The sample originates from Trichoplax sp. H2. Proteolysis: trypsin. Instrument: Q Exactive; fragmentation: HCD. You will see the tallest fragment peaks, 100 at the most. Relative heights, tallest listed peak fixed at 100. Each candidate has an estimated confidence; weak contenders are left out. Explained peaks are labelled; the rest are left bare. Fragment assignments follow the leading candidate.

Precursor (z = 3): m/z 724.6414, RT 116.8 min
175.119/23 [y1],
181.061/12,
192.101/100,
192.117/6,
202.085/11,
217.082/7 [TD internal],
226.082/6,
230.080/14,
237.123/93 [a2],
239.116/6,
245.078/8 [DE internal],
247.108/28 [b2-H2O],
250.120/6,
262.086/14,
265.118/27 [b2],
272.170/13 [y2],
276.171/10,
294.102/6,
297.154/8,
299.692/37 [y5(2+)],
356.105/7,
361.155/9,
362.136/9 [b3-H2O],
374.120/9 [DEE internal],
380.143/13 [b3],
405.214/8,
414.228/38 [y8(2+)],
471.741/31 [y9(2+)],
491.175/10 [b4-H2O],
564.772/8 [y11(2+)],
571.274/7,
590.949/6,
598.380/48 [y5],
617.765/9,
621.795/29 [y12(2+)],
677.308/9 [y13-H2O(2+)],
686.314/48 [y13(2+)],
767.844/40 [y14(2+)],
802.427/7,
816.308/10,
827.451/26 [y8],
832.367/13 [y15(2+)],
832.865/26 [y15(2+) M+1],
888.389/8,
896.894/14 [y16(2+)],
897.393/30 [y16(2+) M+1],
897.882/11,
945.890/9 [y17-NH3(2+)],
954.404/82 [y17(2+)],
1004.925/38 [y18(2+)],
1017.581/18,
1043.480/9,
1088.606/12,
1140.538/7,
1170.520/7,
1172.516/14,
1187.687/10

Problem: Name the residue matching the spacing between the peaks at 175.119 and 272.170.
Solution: Here the gap is 97.051, a match for proline (P) with its residue mass of 97.053.

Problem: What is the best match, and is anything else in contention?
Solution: YTDEEYENADDGGDIGRPR 99%

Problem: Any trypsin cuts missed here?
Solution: Missed sites: 0.

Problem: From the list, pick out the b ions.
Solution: b2 and b3.